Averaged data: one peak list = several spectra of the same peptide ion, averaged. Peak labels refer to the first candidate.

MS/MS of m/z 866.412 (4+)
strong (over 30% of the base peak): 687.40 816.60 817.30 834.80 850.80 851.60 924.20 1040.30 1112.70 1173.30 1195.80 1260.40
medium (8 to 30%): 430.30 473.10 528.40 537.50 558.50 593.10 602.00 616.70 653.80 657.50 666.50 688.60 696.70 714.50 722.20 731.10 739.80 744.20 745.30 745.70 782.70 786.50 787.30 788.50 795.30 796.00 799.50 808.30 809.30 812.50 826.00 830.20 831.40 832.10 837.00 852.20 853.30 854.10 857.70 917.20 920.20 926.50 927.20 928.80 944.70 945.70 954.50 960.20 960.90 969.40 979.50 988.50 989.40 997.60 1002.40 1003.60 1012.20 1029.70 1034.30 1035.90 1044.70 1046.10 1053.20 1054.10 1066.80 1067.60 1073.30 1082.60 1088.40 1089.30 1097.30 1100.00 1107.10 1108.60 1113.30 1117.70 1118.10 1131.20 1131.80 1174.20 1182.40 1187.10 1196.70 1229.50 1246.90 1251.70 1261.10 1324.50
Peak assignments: 816.60 y7 | 924.20 y15++ | 1195.80 b19++ | 1260.40 b20++ | 687.40 y6 | 1173.30 y19-H2O++ | 558.50 y5 | 1066.80 b17++ | 988.50 y16++ | 430.30 y4 | 1053.20 y17++ | 944.70 y8 | 1002.40 b16++ | 688.60 y6 M+1 | 1131.20 b18++ | 1246.90 y20++ | 1182.40 y19++ | 1324.50 b21++ | 1117.70 y18++ | 945.70 y8 M+1 | 714.50 b6
Call: KAKQEEKEEEEEEKEEEEEEKEEKAIAR
Confidence: very high, 99%
Source protein: Chromogranin-A (Chga, P10354) | Residues: 227-254 | Taxon: Rattus norvegicus | Order taken from the database: K1-E6, K7-E8, K14-E16, A25-R28

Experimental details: organism=Rattus norvegicus. Fragmentation was done with CID. MS2 resolution: low (0.5 m/z tolerance).